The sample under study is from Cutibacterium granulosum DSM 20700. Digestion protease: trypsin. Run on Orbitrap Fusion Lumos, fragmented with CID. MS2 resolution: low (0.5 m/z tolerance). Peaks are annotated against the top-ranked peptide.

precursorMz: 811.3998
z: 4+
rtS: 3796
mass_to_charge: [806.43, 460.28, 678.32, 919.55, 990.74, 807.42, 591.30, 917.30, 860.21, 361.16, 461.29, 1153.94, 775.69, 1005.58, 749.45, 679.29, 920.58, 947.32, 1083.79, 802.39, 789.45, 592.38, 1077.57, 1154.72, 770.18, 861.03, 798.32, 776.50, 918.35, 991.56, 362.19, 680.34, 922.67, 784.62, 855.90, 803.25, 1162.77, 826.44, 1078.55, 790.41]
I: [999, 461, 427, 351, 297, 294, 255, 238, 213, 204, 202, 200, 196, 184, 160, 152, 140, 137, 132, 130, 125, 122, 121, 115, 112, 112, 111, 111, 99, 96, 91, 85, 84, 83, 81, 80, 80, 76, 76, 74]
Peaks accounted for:
806.43  y8
460.28  y4
678.32  y6
919.55  y9 or b10
807.42  y8 isotope
591.30  y5
860.21  b17^2+
361.16  y3
775.69  y22^3+ or b23^3+
749.45  y7
679.29  y6 isotope
1083.79  b21^2+
592.38  y5 isotope
1077.57  y11
1078.55  y11 isotope
Proposed peptides:
1. LGAHLAPGTTVMHEGFVN[Deamidated]FNAGTLGASMVEGR [0.35]
2. LGAHLAPGTTVMHEGFVNFN[Deamidated]AGTLGASMVEGR [0.15]
3. anything else [0.50]
The site of the modification is ambiguous.